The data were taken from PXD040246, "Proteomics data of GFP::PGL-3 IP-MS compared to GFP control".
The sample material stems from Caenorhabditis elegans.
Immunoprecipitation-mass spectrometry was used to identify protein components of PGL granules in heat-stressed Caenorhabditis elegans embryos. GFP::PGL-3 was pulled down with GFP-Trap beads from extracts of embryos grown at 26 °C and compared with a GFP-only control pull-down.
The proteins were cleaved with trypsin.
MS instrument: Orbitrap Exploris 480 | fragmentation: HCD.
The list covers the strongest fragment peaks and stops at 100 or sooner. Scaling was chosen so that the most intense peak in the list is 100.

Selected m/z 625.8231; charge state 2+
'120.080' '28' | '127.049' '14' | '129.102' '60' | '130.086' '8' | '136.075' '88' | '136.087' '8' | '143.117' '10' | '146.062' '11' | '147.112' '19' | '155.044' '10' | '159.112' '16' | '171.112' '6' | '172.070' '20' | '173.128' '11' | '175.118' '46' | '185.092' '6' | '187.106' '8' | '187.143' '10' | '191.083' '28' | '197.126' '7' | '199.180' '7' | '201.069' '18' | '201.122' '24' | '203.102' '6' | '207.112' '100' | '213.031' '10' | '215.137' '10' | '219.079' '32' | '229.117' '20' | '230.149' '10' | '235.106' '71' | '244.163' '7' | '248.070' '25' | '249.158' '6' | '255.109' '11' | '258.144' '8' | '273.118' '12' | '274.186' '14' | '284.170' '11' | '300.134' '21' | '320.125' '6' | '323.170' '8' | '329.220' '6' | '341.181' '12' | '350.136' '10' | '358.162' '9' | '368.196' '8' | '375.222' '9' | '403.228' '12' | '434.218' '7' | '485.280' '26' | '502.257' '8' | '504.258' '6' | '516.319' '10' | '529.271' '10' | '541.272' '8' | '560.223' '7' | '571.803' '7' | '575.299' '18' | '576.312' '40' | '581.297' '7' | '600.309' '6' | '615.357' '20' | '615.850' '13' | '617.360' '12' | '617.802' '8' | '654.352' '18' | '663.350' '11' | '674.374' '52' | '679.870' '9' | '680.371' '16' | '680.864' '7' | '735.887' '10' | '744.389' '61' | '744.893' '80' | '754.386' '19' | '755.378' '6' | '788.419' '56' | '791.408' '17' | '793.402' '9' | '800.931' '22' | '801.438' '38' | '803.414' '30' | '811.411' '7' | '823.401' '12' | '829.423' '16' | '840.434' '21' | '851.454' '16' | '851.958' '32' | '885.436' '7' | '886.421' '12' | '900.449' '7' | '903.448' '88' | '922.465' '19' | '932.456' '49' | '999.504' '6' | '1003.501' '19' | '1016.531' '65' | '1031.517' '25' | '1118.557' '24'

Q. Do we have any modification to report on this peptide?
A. No, none to report.

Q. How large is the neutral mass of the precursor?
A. From (m/z − 1.00728) × 2 we get 1249.632 Da.

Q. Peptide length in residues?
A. Peptide length = 11 residues.

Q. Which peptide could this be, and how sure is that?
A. AYLDNGTIEVR (99%)

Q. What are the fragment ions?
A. 175.118 y1; 274.186 y2; 403.228 y3; 516.319 y4; 617.360 y5; 674.374 y6; 788.419 y7; 903.448 y8; 1016.531 y9; 235.106 b2; 885.436 y8-H2O; 886.421 y8-NH3; 999.504 y9-NH3; 581.297 y10-H2O++; 207.112 a2; 255.109 internal NGT-H2O; 273.118 internal NGT; 136.075 immonium Y